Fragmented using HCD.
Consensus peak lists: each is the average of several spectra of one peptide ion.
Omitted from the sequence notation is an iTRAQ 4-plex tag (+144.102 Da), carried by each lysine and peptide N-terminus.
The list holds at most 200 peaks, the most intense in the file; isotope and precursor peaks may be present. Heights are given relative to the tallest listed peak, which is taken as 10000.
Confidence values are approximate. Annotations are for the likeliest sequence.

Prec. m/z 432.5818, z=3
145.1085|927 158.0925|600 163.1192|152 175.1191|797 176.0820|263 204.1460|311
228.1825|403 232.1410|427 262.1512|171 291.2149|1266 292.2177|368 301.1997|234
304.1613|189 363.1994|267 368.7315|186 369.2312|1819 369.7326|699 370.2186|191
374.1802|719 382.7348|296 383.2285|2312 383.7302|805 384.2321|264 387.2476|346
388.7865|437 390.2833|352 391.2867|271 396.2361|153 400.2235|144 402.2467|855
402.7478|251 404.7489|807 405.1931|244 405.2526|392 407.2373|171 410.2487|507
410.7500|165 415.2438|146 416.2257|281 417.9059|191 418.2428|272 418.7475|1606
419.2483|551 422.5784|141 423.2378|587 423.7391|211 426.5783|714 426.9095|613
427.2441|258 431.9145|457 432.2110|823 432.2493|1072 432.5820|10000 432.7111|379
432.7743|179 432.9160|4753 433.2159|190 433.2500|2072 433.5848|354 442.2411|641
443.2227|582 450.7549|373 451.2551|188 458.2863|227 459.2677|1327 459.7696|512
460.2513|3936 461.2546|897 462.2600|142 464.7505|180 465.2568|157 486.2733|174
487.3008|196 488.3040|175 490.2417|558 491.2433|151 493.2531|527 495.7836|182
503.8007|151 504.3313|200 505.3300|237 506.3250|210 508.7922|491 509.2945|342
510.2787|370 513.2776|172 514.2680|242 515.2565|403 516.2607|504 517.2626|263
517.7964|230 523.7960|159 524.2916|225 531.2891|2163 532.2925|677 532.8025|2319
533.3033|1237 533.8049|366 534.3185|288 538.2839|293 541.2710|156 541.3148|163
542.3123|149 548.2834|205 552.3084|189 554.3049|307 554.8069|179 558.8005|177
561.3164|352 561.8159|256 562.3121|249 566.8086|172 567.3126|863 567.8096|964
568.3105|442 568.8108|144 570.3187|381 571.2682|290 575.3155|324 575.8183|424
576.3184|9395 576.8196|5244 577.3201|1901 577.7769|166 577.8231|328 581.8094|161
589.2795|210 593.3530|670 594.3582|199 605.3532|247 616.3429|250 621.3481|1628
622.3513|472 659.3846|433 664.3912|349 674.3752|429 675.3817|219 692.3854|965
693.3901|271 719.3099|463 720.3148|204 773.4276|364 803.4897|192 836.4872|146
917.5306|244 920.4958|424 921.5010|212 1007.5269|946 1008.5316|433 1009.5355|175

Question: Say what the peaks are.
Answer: 175.1191 y1 +R, 262.1512 y2 +S, 363.1994 y3 +T, 460.2513 y4 +P, 531.2891 y5 +A, 803.4897 y6 +K, 402.2467 y6(2+), 917.5306 y7 +N, 459.2677 y7(2+), 532.8025 y8(2+) +F, 232.1410 b1 +S, 493.2531 b3 +FN, 383.2285 b4(2+) +K, 836.4872 b5 +A, 418.7475 b5(2+), 517.7964 b7(2+) +PT, 561.3164 b8(2+) +S, 158.0925 y1-17, 442.2411 y4-18, 443.2227 y4-17, 513.2776 y5-18, 514.2680 y5-17, 450.7549 y7-17(2+), 523.7960 y8-18(2+), 524.2916 y8-17(2+), 508.7922 b7-18(2+), 552.3084 b8-18(2+), 204.1460 a1, 426.5783 precursor-18(3+), 432.5820 precursor(3+), 458.2863 internal-NKA, 534.3185 internal-FNK, 605.3532 internal-FNKA, 145.1085 tag ion, 383.7302 b4(2+) 13C, 384.2321 b4(2+) 13C2, 402.7478 y6(2+) 13C, 419.2483 b5(2+) 13C, 426.9095 precursor-18(3+) 13C, 427.2441 precursor-18(3+) 13C2, 432.9160 precursor(3+) 13C, 433.2500 precursor(3+) 13C2, 433.5848 precursor(3+) 13C3, 451.2551 y7-17(2+) 13C, 459.7696 y7(2+) 13C, 461.2546 y4 13C, 462.2600 y4 13C2, 509.2945 b7-18(2+) 13C, 532.2925 y5 13C, 533.3033 y8(2+) 13C, 533.8049 y8(2+) 13C2, 561.8159 b8(2+) 13C, 562.3121 b8(2+) 13C2

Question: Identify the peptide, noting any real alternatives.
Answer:
1) SFNKAPTSR (confidence 0.99)

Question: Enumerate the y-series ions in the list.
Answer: y1, y2, y3, y4, y5, y6, y7 and y8.

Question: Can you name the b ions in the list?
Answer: b1, b3, b4, b5, b7 and b8.

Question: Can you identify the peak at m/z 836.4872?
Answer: Ion b5 is the peak at m/z 836.4872: the first 5 residues (SFNKA), charge 1+.